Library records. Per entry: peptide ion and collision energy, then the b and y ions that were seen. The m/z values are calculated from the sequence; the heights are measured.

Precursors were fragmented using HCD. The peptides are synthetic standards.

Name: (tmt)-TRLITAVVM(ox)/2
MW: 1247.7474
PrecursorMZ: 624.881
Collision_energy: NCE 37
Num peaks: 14
166.053 42 y1
265.122 21 y2
357.247 2 b4²⁺
407.771 11 b5²⁺
443.290 70 b6²⁺
487.319 3 b2
492.824 100 b7²⁺
542.358 40 b8²⁺
600.403 1 b3
713.487 2 b4
814.535 5 b5
885.572 30 b6
984.640 34 b7
1083.709 5 b8

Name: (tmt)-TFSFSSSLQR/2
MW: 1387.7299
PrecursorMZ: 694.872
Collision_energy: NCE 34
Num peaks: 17
175.119 100 y1
303.178 7 y2
331.218 65 b1
416.262 5 y3
503.294 7 y4
565.318 29 b3
590.326 11 y5
677.358 24 y6
712.387 32 b4
799.419 23 b5
824.426 19 y7
886.451 24 b6
911.458 41 y8
973.483 51 b7
1058.526 60 y9
1086.567 27 b8
1214.625 32 b9

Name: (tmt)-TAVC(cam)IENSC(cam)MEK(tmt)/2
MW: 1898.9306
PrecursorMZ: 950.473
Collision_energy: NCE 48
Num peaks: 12
331.218 85 b1
376.276 27 y1
402.255 100 b2
501.323 43 b3
505.318 11 y2
636.359 4 y3
661.354 38 b4
774.438 7 b5
796.389 3 y4
903.481 4 b6
997.464 2 y6
1017.524 3 b7

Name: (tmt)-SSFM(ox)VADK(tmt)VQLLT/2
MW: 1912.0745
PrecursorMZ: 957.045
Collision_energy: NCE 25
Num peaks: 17
317.202 3 b1
404.234 2 b2
474.292 1 y4
551.303 3 b3
670.868 5 b8²⁺
698.338 2 b4
720.402 14 b9²⁺
784.431 24 b10²⁺
797.406 3 b5
840.973 50 b11²⁺
868.444 2 b6
897.515 100 b12²⁺
930.619 18 y6
983.471 13 b7
1045.646 3 y7
1116.683 3 y8
1215.751 2 y9

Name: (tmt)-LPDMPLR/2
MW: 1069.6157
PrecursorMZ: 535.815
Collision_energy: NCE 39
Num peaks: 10
175.119 68 y1
288.203 100 y2
343.254 30 b1
385.256 9 y3
440.307 1 b2
516.296 73 y4
555.334 53 b3
631.323 3 y5
686.374 23 b4
728.376 24 y6

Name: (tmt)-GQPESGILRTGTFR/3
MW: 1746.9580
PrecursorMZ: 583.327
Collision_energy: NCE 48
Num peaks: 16
175.119 57 y1
287.192 39 b1
322.187 6 y2
415.250 100 b2
423.235 1 y3
425.748 1 y7²⁺
480.257 8 y4
512.303 2 b3
554.317 3 y10²⁺
581.304 11 y5
584.338 1 b9²⁺
641.346 9 b4
667.365 2 y12²⁺
728.378 5 b5
785.399 10 b6
898.483 2 b7

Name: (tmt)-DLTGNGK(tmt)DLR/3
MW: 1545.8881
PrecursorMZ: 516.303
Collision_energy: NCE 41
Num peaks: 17
175.119 51 y1
288.203 100 y2
345.197 23 b1
403.230 2 y3
458.281 12 b2
466.280 1 y6²⁺
494.790 2 y7²⁺
545.314 3 y8²⁺
559.329 10 b3
572.840 5 b7²⁺
601.856 7 y9²⁺
616.350 5 b4
630.353 42 b8²⁺
686.895 6 b9²⁺
730.393 5 b5
787.415 4 b6
988.574 3 y7

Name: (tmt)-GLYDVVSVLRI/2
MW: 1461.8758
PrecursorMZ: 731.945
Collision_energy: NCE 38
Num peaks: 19
287.192 26 b1
288.203 10 y2
400.276 24 b2
401.287 6 y3
500.355 4 y4
563.339 11 b3
587.388 7 y5
666.398 29 b10²⁺
678.366 100 b4
686.456 9 y6
777.434 43 b5
785.524 54 y7
876.503 19 b6
900.551 10 y8
963.535 22 b7
1062.603 8 b8
1063.615 18 y9
1175.687 7 b9
1176.699 8 y10